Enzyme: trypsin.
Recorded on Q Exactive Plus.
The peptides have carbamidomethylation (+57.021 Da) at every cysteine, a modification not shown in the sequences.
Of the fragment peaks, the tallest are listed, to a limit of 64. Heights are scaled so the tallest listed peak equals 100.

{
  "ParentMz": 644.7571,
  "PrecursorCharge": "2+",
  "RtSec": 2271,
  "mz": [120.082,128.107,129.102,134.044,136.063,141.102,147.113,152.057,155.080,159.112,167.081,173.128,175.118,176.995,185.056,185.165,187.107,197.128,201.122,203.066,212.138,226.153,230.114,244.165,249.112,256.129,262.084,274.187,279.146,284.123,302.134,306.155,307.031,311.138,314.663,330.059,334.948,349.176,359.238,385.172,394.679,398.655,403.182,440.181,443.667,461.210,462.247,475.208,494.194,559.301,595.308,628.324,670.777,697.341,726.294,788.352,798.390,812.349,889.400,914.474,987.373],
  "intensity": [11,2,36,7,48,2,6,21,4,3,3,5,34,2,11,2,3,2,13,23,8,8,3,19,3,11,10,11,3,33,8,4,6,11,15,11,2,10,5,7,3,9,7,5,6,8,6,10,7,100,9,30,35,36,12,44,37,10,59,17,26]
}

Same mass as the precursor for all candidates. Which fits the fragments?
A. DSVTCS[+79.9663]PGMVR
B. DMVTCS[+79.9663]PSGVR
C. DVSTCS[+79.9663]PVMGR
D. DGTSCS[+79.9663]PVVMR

The answer is A.

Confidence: 99%
Fragment annotation: 155.08 int PG; 159.11 int SV-CO; 173.13 int VT-CO; 175.12 y1; 185.06 b2-H2O; 187.11 int SV; 201.12 int VT; 203.07 b2; 262.08 int TC; 274.19 y2; 284.12 b3-H2O; 302.13 b3; 314.66 y6-H3PO4²⁺; 385.17 b4-H2O; 394.68 y7-H3PO4²⁺; 403.18 b4; 443.67 y7²⁺; 462.25 y4; 494.19 y8²⁺; 559.30 y5; 628.32 y6-H3PO4; 726.29 y6; 788.35 y7-H3PO4; 889.40 y8-H3PO4; 987.37 y8